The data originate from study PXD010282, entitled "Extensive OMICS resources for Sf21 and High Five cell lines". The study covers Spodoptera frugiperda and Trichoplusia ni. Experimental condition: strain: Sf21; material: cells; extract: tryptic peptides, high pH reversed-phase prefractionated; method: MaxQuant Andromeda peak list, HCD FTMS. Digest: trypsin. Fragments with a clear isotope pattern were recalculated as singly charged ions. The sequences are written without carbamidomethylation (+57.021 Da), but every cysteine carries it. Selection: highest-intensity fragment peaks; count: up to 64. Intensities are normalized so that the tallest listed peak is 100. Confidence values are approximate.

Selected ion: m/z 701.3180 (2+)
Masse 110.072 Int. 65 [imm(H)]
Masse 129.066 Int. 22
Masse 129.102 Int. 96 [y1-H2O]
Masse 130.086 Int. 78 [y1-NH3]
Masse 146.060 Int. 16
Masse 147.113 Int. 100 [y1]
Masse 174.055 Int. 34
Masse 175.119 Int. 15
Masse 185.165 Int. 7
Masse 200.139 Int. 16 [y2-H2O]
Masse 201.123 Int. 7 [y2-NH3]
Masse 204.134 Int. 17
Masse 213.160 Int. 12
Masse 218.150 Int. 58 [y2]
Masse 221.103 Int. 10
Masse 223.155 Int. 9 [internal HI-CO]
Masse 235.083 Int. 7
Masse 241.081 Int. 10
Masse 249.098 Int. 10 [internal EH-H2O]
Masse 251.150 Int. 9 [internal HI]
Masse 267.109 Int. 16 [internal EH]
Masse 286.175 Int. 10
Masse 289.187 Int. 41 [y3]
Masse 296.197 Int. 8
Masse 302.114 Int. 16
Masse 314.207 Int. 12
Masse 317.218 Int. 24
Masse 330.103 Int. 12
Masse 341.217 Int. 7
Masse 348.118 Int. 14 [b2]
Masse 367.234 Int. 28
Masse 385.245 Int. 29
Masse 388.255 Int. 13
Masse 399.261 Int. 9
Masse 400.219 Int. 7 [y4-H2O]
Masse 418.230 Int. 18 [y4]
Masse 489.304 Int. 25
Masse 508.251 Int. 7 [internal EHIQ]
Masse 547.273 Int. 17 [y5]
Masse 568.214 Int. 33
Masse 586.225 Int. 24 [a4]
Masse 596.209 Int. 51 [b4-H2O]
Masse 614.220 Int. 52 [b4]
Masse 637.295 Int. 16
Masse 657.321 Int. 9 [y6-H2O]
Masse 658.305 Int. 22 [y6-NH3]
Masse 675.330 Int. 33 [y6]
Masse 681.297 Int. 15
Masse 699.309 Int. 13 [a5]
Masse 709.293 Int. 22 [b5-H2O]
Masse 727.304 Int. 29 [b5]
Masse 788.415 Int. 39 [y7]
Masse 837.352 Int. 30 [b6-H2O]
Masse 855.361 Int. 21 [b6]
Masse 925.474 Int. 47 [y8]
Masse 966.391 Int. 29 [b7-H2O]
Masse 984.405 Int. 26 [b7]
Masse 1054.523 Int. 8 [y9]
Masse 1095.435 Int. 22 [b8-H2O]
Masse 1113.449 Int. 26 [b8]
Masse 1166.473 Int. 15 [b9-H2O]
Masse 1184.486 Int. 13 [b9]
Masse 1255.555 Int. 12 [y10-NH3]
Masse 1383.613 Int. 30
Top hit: EW[+31.9898]EHIQEEAAK
Match probability: 90%
Next best: none in contention
PTMs: dioxidation on W2; Elemental formula: C60H88N16O23; Calculated mass: 1400.6208 Da; Precursor mass error: +0.4 ppm; Backbone bonds with an ion: 9 of 10